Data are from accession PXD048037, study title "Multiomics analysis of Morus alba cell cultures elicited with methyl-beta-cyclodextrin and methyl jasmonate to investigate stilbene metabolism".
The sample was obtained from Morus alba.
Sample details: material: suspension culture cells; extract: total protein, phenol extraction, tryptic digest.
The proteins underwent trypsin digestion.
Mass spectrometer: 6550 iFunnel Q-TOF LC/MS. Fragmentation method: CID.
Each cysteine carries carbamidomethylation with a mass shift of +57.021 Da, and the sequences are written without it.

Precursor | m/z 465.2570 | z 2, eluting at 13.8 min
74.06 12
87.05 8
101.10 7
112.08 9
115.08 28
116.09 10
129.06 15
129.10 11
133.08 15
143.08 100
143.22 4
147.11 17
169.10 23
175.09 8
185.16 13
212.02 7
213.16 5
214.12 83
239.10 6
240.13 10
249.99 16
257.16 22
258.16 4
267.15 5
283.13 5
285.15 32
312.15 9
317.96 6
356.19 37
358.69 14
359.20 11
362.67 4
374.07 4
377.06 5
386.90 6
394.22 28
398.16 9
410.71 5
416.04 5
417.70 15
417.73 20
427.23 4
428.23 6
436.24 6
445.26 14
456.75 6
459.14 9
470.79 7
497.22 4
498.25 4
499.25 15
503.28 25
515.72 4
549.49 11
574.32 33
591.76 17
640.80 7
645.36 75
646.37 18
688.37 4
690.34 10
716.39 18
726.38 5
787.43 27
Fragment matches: 147.11 (y1); 503.28 (y5); 574.32 (y6); 645.36 (y7); 716.39 (y8); 358.69 (y8²⁺); 787.43 (y9); 394.22 (y9²⁺); 143.08 (b2); 214.12 (b3); 285.15 (b4); 356.19 (b5); 427.23 (b6); 267.15 (b4-H2O); 115.08 (a2); 257.16 (a4); 456.75 (p-NH3²⁺)
Proposed sequence: AAAAAAADVAK
Match probability: 99%
Modified residues: none | Calculated monoisotopic mass: 928.4978 Da | Backbone bonds with an ion: 6 of 10 | From protein: Peroxisomal membrane protein PEX14 (L484_015016, W9RQB1) | Position in protein: 223-233 | Precursor neutral mass: 928.499 Da